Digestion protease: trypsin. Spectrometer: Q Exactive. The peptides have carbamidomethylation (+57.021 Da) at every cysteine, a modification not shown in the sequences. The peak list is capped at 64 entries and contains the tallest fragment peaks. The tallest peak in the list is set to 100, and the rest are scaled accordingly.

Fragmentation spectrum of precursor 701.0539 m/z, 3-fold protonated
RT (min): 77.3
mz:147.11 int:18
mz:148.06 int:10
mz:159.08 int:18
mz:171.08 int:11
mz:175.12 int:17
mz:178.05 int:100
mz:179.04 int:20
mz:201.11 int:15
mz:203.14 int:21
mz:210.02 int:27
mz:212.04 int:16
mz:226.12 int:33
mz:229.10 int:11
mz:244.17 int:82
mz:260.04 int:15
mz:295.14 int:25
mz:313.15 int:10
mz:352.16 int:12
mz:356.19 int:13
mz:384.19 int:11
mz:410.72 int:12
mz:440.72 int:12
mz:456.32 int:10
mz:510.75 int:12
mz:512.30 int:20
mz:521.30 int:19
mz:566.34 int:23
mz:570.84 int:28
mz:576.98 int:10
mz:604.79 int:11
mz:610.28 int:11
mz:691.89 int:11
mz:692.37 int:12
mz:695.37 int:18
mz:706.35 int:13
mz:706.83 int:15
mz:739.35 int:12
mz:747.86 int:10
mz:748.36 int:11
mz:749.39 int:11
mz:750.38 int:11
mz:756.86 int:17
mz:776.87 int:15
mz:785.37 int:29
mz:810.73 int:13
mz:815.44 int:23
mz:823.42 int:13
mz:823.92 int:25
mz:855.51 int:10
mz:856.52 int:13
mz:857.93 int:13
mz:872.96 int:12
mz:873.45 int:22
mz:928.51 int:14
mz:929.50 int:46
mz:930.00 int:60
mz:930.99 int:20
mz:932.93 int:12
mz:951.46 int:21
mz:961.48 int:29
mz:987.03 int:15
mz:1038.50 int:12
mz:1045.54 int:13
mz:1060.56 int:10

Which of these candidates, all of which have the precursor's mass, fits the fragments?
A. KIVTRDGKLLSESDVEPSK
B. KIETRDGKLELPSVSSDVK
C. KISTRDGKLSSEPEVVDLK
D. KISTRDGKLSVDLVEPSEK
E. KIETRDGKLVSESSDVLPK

Candidate E. The matched b and y ions number 2 for A, 6 for B, 3 for C, 3 for D and 13 for E.

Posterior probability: 0.99
Annotation:
* 147.11 = y(1)
* 244.17 = y(2)
* 456.32 = y(4)
* 512.30 = b(9)-H2O++
* 521.30 = b(9)++
* 570.84 = b(10)++
* 695.37 = p-NH3+++
* 815.44 = y(15)++
* 823.42 = b(15)++
* 823.92 = b(15)++ 13C
* 872.96 = b(16)++
* 873.45 = b(16)++ 13C
* 928.51 = b(8)
* 929.50 = b(17)++
* 930.00 = b(17)++ 13C
* 961.48 = y(9)
* 987.03 = y(18)++
* 1060.56 = y(10)